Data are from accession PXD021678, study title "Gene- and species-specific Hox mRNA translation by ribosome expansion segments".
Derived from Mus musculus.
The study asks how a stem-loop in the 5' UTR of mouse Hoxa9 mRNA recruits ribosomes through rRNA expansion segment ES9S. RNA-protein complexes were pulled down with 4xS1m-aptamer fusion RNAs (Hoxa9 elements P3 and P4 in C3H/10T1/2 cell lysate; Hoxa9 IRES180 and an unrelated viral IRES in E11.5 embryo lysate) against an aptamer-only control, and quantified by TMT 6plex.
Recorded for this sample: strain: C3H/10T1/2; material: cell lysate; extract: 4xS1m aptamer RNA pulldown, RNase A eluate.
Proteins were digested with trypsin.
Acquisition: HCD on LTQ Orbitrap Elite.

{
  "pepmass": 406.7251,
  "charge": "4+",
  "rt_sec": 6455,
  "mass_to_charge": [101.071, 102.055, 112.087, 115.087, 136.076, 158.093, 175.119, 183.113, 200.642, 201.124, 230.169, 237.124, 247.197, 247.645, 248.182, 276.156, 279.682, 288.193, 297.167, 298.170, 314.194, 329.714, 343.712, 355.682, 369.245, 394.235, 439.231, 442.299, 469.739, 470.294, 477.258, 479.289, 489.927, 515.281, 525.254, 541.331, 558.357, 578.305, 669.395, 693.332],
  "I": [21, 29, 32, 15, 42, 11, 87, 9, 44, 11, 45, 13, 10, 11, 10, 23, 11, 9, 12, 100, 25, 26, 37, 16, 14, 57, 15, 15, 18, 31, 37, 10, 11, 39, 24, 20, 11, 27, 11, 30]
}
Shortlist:
* [+229.1629]-RTAQEVDTYRR | 0.99
Modifications: a TMT 6/10/11-plex tag on the N-terminus
Chemical formula: C65[13C]4H115N22[15N]O22
Monoisotopic mass: 1622.8692 Da
Precursor mass error: +1.3 ppm
Marked peaks: imm. Q at 101.071, imm. E at 102.055, imm. R-NH3 at 112.087, imm. Y at 136.076, y1-NH3 at 158.093, y1 at 175.119, whole tag at 230.169, y3++ at 247.645, b3++ at 279.682, y4++ at 298.170, y2-NH3 at 314.194, b4++ at 343.712, y5++ at 355.682, y7++ at 469.739, b2-NH3 at 470.294, y3-NH3 at 477.258, b7++ at 515.281, y8-NH3++ at 525.254, b3-NH3 at 541.331, b3 at 558.357, y4-NH3 at 578.305, b4-NH3 at 669.395, y5-NH3 at 693.332